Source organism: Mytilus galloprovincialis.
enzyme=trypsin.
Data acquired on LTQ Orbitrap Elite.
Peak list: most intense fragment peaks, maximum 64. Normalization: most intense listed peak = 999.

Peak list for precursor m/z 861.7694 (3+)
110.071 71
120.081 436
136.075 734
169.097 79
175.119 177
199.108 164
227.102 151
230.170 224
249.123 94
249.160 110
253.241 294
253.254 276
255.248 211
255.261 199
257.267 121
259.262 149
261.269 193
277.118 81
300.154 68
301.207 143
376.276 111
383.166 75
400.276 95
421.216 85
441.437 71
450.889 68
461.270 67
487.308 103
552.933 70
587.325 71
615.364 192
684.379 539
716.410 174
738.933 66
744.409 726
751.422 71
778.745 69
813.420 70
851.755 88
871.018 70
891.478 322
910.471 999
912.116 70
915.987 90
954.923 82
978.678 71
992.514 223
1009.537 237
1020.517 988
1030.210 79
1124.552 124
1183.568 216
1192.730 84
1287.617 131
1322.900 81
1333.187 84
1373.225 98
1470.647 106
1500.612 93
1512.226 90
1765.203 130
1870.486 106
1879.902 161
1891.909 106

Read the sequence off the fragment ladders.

From precursor m/z 861.7694 and charge 3+, the neutral mass comes to 2582.286 Da.

The y series is read from the C-terminus and starts from water plus a proton (19.018):
y1 175.119: +156.101 = R
y 587.325: +412.206 = unidentified residues
y 684.379: +97.054 = P
y 813.420: +129.041 = E
y 910.471: +97.051 = P
y 1009.537: +99.066 = V
y 1287.617: +278.080 = a mass that would fit D + Y, or M + M(+15.99)
Step from the last y ion to MH+: 1295.68 = unidentified residues

Start at 1.007 (a proton) and follow the b series from the N-terminus:
b1 301.207: +300.200 = A with the terminal +229.16
b2 400.276: +99.069 = V
b3 487.308: +87.032 = S
b4 615.364: +128.056 = Q
b5 744.409: +129.045 = E
b6 891.478: +147.069 = F
b7 1020.517: +129.039 = E
b8 1183.568: +163.051 = Y

The complement of y 1287.617 lies 113.12 from b 1183.568: L/I

The steps fix (+229.16)-AVSQEFEYL(278.080 Da)VPEP(412.206 Da)R, where a mass stands for residues that they leave open. Any L could be I.

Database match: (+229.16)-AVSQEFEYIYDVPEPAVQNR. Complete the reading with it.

278.080 Da is YD, whose residues add up to 278.090.
412.206 Da is AVQN, whose residues add up to 412.207.
Whole peptide: calculated 2582.286 Da, measured 2582.286.

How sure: 0.99
Fragment annotation:
120.081,Imm-F
136.075,Imm-Y
169.097,internal PA
175.119,y1
199.108,internal PE-CO
227.102,internal PE
230.170,intact tag
249.123,internal EF-CO
277.118,internal EF
301.207,b1
400.276,b2
487.308,b3
587.325,y5
615.364,b4
684.379,y6
716.410,a5
744.409,b5
813.420,y7
891.478,b6
910.471,y8
992.514,y9-NH3
1009.537,y9
1020.517,b7
1183.568,b8
1287.617,y11